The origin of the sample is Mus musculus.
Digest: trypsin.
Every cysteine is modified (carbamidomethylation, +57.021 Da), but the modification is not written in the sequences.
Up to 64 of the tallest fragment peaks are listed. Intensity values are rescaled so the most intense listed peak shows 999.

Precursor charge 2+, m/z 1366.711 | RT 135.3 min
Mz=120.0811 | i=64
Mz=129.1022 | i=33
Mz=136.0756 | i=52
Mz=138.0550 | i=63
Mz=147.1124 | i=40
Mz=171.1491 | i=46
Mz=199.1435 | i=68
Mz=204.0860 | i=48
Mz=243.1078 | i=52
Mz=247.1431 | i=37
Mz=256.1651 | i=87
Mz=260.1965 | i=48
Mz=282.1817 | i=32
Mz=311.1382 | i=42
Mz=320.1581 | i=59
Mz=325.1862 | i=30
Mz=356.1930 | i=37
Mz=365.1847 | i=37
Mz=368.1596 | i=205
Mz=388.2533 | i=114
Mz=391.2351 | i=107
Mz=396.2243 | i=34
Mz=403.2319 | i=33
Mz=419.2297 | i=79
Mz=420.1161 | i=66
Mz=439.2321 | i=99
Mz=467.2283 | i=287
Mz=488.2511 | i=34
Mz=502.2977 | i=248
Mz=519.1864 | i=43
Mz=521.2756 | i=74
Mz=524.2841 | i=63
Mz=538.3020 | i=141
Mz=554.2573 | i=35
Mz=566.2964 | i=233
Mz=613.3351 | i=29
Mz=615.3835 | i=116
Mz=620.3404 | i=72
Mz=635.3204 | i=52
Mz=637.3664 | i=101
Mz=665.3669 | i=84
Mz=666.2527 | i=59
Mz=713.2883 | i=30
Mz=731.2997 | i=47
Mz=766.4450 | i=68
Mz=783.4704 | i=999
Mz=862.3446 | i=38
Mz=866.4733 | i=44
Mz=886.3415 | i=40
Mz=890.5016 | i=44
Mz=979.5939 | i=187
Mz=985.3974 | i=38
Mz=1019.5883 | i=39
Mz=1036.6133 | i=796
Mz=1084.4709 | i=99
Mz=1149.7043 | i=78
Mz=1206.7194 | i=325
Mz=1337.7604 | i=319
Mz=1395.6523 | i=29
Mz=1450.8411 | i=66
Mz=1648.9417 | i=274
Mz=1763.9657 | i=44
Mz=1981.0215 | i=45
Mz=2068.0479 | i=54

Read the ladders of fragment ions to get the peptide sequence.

The uncharged mass of the precursor at m/z 1366.711 (2+) is 2731.407 Da.

Beginning at water plus a proton (19.018), read the y ions from the C-terminus:
y1 147.1124: +128.0946 = K
y2 260.1965: +113.0841 = L/I
y? 388.2533: +128.0568 = a gap that could be Q, or A + G
y? 502.2977: +114.0444 = N
y? 615.3835: +113.0858 = L/I
y? 783.4704: +168.0869 = a gap that could be A + P
y? 979.5939: +196.1235 = a gap that could be P + V
y? 1036.6133: +57.0194 = G
y? 1149.7043: +113.0910 = L/I
y? 1206.7194: +57.0151 = G
y? 1337.7604: +131.0410 = M
y? 1450.8411: +113.0807 = L/I
y? 1648.9417: +198.1006 = a gap that could be P + T
y? 1763.9657: +115.0240 = D
y? 1981.0215: +217.0558 = a gap that could be C(+57.02) + G
y? 2068.0479: +87.0264 = S
MH+ minus the last y ion: 664.37 = residues not identified by this step

Reading the b ions from the N-terminus, with a proton (1.007) as the start:
b2 199.1435: +198.1362 = possibly V + V
b3 256.1651: +57.0216 = G
b4 419.2297: +163.0646 = Y
b5 566.2964: +147.0667 = F
b6 665.3669: +99.0705 = V
b? 1084.4709: +419.1040 = residues not identified by this step
b? 1395.6523: +311.1814 = residues not identified by this step

Partial sequence: <gap 198.1362>GYFVS<gap 217.0558>D<gap 198.1006>LMGLG<gap 196.1235><gap 168.0869>LN<gap 128.0568>LK. L = Leu or Ile.

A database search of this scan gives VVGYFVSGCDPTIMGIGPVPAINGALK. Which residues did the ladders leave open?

The gap of 198.1362 is VV, calculated 198.137.
The gap of 217.0558 is GC(cam), calculated 217.052.
The gap of 198.1006 is PT, calculated 198.100.
The gap of 196.1235 is PV, calculated 196.121.
The gap of 168.0869 is PA, calculated 168.090.
The gap of 128.0568 is GA, calculated 128.059.
Calculated mass 2731.408 Da; observed 2731.407 Da.

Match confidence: 0.99
Annotation:
mz,ion
120.08,immonium F
129.10,y(1)-H2O
136.08,immonium Y
147.11,y(1)
171.15,a(2)
199.14,b(2)
243.11,int(NGA)
247.14,int(FV)
256.17,b(3)
260.20,y(2)
282.18,int(PAI)
311.14,int(YF)
320.16,int(VGY)
325.19,int(GIGP)
356.19,int(AING)
368.16,int(GYF)
388.25,y(4)
391.24,a(4)
396.22,int(PAIN)
419.23,b(4)
420.12,int(SGCD)
467.23,int(VGYF)
502.30,y(5)
524.28,int(PAINGA)
538.30,a(5)
566.30,b(5)
613.34,int(PTIMGI)
615.38,y(6)
637.37,a(6)
665.37,b(6)
766.45,y(8)-NH3
783.47,y(8)
979.59,y(10)
1019.59,y(11)-NH3
1036.61,y(11)
1084.47,b(10)
1149.70,y(12)
1206.72,y(13)
1337.76,y(14)
1395.65,b(13)
1450.84,y(15)
1648.94,y(17)
1763.97,y(18)
1981.02,y(20)
2068.05,y(21)